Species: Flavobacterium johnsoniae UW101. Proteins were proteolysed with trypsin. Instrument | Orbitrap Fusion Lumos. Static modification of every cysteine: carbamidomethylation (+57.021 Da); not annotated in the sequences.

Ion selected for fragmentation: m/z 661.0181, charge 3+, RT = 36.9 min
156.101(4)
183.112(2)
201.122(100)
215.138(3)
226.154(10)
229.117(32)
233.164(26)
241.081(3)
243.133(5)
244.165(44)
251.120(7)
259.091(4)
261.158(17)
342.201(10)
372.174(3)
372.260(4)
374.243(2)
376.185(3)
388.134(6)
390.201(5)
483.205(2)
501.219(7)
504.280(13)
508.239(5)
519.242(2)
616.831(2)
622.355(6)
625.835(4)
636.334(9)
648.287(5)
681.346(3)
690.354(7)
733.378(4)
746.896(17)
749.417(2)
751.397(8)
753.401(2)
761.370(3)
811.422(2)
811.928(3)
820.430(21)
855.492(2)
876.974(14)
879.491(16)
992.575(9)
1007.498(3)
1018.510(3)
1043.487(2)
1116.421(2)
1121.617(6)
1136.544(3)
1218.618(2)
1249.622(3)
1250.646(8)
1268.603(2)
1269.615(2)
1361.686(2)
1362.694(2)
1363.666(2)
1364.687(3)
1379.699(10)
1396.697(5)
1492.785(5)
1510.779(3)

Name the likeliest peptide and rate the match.
1. DIIFLEEEIKESYKPK [secure]

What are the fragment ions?
201.122 = a2, 215.138 = internal LE-CO, 226.154 = y2-H2O, 229.117 = b2, 233.164 = internal IF-CO, 241.081 = internal EE-H2O, 243.133 = internal LE, 244.165 = y2, 259.091 = internal EE, 261.158 = internal IF, 342.201 = b3, 372.174 = internal LEE, 372.260 = y3, 374.243 = internal IIF, 388.134 = internal EEE, 390.201 = internal FLE, 501.219 = internal LEEE, 508.239 = internal KESY, 519.242 = internal FLEE, 616.831 = y10-H2O 2+, 622.355 = y5, 625.835 = y10 2+, 681.346 = y11-H2O 2+, 690.354 = y11 2+, 746.896 = y12 2+, 751.397 = y6, 811.422 = y13-H2O 2+, 811.928 = y13-H2O 2+ iso1, 820.430 = y13 2+, 876.974 = y14 2+, 879.491 = y7, 992.575 = y8, 1121.617 = y9, 1361.686 = y11-H2O, 1362.694 = y11-H2O iso1, 1379.699 = y11, 1492.785 = y12

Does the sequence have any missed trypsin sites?
It contains 1, located after K10.

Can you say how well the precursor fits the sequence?
Computed m/z 661.0225, giving -6.6 ppm error.

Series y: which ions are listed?
y2, y3, y5, y6, y7, y8, y9, y10, y11, y12, y13 and y14.

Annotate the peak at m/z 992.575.
For m/z 992.575, the assignment is y8: the last 8 residues (IKESYKPK), charge 1+.